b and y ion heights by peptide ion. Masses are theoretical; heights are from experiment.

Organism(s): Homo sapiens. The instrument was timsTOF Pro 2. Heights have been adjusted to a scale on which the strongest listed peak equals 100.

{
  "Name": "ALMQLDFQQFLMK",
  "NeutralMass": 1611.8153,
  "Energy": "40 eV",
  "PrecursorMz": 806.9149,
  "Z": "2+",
  "mass": [278.153, 316.169, 391.237, 444.228, 538.306, 557.312, 666.364, 672.339, 794.423, 941.491, 1056.518, 1169.602, 1297.661, 1428.701],
  "h": [29.2, 47.9, 21.9, 81.2, 100.0, 34.4, 22.9, 37.5, 58.3, 11.5, 57.3, 36.5, 10.4, 76.0],
  "annotation": ["y2", "b3", "y3", "b4", "y4", "b5", "y5", "b6", "y6", "y7", "y8", "y9", "y10", "y11"]
}

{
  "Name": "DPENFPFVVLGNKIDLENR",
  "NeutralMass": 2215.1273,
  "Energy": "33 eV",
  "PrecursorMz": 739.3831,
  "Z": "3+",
  "mass": [289.162, 342.130, 418.204, 444.251, 456.173, 501.272, 529.783, 531.289, 586.325, 603.241, 635.859, 646.315, 700.294, 758.928, 759.400, 807.454, 847.362, 880.988, 887.495, 938.010, 1001.537, 1002.531, 1058.559, 1171.643, 1270.711],
  "h": [38.8, 64.2, 29.9, 72.4, 61.2, 40.3, 20.2, 55.2, 56.7, 41.8, 26.9, 47.0, 17.9, 35.8, 53.0, 100.0, 17.9, 44.0, 43.3, 67.2, 19.4, 36.6, 58.2, 7.5, 20.2],
  "annotation": ["y2", "b3", "y3", "y7 2+", "b4", "y8 2+", "y9 2+", "y4", "y10 2+", "b5", "y11 2+", "y5", "b6", "y13 2+", "y6", "y14 2+", "b7", "y15 2+", "y7", "y16 2+", "y8", "y17 2+", "y9", "y10", "y11"]
}

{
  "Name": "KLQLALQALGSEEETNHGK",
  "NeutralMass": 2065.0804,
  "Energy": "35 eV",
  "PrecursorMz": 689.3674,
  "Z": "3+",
  "mass": [455.236, 483.329, 600.778, 667.450, 795.509, 814.369, 866.546, 943.412, 1030.444, 1087.465],
  "h": [100.0, 63.0, 64.4, 28.8, 84.9, 41.1, 60.3, 15.1, 63.0, 53.4],
  "annotation": ["y4", "b4", "y11 2+", "b6", "b7", "y7", "b8", "y8", "y9", "y10"]
}

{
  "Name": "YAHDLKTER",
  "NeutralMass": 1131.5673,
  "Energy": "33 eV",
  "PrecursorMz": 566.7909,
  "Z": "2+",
  "mass": [487.194, 533.304, 646.388, 728.373, 761.415, 898.474, 969.511],
  "h": [22.7, 34.5, 100.0, 36.4, 64.6, 34.5, 68.2],
  "annotation": ["b4", "y4", "y5", "b6", "y6", "y7", "y8"]
}

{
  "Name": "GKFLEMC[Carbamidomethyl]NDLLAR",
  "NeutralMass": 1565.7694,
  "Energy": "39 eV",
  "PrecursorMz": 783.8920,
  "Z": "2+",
  "mass": [333.192, 472.324, 575.319, 587.351, 861.425, 992.465, 1121.508, 1234.592, 1381.660],
  "h": [39.4, 60.6, 62.3, 57.4, 19.7, 100.0, 36.1, 88.5, 21.3],
  "annotation": ["b3", "y4", "b5", "y5", "y7", "y8", "y9", "y10", "y11"]
}